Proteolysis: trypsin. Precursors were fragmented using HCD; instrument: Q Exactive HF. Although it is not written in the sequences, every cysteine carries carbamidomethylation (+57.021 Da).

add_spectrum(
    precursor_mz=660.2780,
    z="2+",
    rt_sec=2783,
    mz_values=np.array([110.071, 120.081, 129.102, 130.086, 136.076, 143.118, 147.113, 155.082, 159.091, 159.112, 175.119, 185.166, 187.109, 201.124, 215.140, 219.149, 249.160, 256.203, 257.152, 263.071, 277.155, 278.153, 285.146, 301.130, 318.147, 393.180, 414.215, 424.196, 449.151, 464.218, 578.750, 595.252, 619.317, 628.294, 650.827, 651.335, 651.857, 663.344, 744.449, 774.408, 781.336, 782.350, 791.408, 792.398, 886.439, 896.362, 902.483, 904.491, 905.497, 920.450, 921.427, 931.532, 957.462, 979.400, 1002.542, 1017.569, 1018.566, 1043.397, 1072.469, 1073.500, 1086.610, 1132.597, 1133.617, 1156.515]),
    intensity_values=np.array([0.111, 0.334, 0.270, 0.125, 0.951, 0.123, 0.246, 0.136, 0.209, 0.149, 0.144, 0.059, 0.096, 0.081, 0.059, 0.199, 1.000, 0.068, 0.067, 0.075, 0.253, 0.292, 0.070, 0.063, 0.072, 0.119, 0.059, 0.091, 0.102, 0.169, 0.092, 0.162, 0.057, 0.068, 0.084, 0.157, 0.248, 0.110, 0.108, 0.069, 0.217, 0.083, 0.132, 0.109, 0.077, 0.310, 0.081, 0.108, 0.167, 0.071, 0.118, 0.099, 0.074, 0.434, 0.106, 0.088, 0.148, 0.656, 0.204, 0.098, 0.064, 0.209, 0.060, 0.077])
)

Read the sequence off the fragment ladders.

The precursor is at m/z 660.2780, its charge is 2+, and its neutral mass is 1318.541 Da.

Here is the y series, read from the C-terminus and starting from water plus a proton (19.018):
y1 147.113: +128.095 = K
y2 278.153: +131.040 = M
y3 393.180: +115.027 = D
y4 464.218: +71.038 = A
y5 595.252: +131.034 = M
y6 781.336: +186.084 = W
y7 896.362: +115.026 = D
y8 1043.397: +147.035 = M(+15.99)
Gap between the last y ion and the whole peptide (MH+): 276.15 = tentatively L/I + Y, order unknown

Result: {276.15}M[+15.9949]DWMADMK, incomplete where a mass is shown.

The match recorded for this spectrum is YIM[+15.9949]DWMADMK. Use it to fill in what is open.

YI accounts for the 276.15 gap (calc. 276.147).
The whole peptide comes to 1318.540 Da, against 1318.541 measured.

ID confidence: 0.99
Fragment annotation: y1-H2O 129.102, y1-NH3 130.086, imm. Y 136.076, y1 147.113, imm. W 159.091, a2 249.160, internal-M[+15.9949]D 263.071, b2 277.155, y2 278.153, y3 393.180, internal-M[+15.9949]DW 449.151, y4 464.218, y9++ 578.750, y5 595.252, y6 781.336, y7 896.362, y8-CH4SO 979.400, y8 1043.397